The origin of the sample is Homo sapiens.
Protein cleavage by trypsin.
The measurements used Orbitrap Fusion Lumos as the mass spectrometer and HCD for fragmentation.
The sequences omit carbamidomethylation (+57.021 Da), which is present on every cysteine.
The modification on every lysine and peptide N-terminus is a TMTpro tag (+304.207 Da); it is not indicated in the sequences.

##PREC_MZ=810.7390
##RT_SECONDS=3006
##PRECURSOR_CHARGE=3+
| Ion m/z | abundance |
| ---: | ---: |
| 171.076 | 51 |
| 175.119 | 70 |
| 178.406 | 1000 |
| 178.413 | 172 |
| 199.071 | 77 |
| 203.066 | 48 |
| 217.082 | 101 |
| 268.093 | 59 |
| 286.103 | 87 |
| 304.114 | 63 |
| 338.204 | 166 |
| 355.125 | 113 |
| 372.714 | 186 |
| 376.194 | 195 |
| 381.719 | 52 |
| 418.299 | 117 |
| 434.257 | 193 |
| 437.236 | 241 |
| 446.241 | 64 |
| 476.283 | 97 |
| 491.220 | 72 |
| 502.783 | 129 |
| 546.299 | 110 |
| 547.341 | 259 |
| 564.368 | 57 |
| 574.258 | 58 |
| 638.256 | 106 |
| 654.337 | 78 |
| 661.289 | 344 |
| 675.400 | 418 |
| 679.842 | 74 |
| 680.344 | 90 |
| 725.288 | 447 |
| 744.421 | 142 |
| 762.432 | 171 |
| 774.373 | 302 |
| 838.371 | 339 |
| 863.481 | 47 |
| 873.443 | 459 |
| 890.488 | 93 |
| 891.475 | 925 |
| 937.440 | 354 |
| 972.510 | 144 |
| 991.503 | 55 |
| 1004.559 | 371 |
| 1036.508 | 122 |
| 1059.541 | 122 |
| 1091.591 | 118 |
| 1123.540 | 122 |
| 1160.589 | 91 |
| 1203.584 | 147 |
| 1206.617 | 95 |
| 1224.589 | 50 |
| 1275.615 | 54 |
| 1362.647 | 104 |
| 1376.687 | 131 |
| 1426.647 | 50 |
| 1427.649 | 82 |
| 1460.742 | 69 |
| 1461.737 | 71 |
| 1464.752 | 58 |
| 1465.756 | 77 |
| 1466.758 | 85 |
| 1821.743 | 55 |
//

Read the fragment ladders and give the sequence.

The neutral mass calculated from the precursor m/z 810.7390 and charge 3+ is 2429.195 Da.

y ladder (C-terminus first), start = water + proton (19.018):
y1 175.119: +156.101 = R
y3 376.194: +201.075 = a gap that may be N + S (this step gives no order)
y4 491.220: +115.026 = D
y5 638.256: +147.036 = M(+15.99)
y6 725.288: +87.032 = S
y7 838.371: +113.083 = L/I
y8 937.440: +99.069 = V
y9 1036.508: +99.068 = V
y10 1123.540: +87.032 = S
y11 1224.589: +101.049 = T
y13 1426.647: +202.058 = a gap that may be A + M, or D + S (this step gives no order)
End of the y ladder to MH+: 1003.56 = a gap (residues unknown)

b ions in order from the N-terminus, measured from a proton (1.007):
b1 434.257: +433.250 = E with the terminal +304.21
b2 547.341: +113.084 = L/I
b3 675.400: +128.059 = Q
b4 762.432: +87.032 = S
b5 891.475: +129.043 = a mass that would fit E
b6 1004.559: +113.084 = L/I
b7 1091.591: +87.032 = S
b8 1206.617: +115.026 = D

Partial sequence: ELQS<129.043>LSDTSVVLSM(ox)D<201.075>R. Any L could be I.

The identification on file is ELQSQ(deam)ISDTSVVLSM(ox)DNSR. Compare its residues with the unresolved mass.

- Q(deam): calculated 129.043, observed 129.043
- NS: calculated 201.075, observed 201.075
Total: 2429.192 Da calculated, 2429.195 Da from the precursor.

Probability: 0.99
Matched peaks:
- y1, 175.119
- internal SQ(deam)-H2O, 199.071
- internal SD, 203.066
- internal SQ(deam), 217.082
- internal SDT-H2O, 286.103
- internal SDT, 304.114
- y3, 376.194
- b1, 434.257
- y4, 491.220
- b2, 547.341
- y5-CH4SO, 574.258
- y5, 638.256
- y6-CH4SO, 661.289
- b3, 675.400
- y6, 725.288
- b4-H2O, 744.421
- b4, 762.432
- y7-CH4SO, 774.373
- y7, 838.371
- a5, 863.481
- y8-CH4SO, 873.443
- b5, 891.475
- y8, 937.440
- y9-CH4SO, 972.510
- b6, 1004.559
- y9, 1036.508
- y10-CH4SO, 1059.541
- b7, 1091.591
- y10, 1123.540
- y11-CH4SO, 1160.589
- b8, 1206.617
- y11, 1224.589
- y12-CH4SO, 1275.615
- y13-CH4SO, 1362.647
- b10-H2O, 1376.687
- y13, 1426.647
- y13+i, 1427.649